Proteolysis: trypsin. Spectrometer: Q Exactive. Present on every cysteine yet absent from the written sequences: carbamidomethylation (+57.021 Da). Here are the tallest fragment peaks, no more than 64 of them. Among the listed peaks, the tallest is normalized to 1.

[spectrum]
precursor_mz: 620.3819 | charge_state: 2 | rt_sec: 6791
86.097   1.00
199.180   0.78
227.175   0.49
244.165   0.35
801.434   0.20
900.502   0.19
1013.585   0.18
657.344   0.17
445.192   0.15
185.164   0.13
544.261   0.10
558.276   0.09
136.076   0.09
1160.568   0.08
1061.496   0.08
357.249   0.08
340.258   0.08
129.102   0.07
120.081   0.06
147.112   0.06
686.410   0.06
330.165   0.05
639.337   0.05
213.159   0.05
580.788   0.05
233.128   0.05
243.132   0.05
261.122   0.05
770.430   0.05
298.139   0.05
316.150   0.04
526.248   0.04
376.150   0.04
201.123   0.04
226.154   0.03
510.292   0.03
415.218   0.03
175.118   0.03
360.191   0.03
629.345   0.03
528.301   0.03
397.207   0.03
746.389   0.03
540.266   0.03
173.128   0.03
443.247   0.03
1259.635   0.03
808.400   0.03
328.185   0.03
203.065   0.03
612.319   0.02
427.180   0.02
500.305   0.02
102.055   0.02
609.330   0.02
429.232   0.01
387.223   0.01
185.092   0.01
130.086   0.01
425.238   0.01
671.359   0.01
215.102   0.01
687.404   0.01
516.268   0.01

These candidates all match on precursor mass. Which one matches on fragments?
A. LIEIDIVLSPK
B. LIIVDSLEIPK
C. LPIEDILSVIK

Option B, LIIVDSLEIPK.

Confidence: confident
Peak identities:
m/z 86.097: imm. L/I
m/z 102.055: imm. E
m/z 129.102: y1-H2O
m/z 130.086: y1-NH3
m/z 147.112: y1
m/z 173.128: SL-CO internal
m/z 185.164: IV-CO internal
m/z 199.180: a2
m/z 201.123: SL internal
m/z 203.065: DS internal
m/z 213.159: IV internal
m/z 215.102: VD internal
m/z 226.154: y2-H2O
m/z 227.175: b2
m/z 243.132: LE internal
m/z 244.165: y2
m/z 298.139: DSL-H2O internal
m/z 316.150: DSL internal
m/z 328.185: IVD internal
m/z 330.165: SLE internal
m/z 340.258: b3
m/z 357.249: y3
m/z 415.218: IVDS internal
m/z 443.247: SLEI internal
m/z 445.192: DSLE internal
m/z 686.410: y6
m/z 801.434: y7
m/z 900.502: y8
m/z 1013.585: y9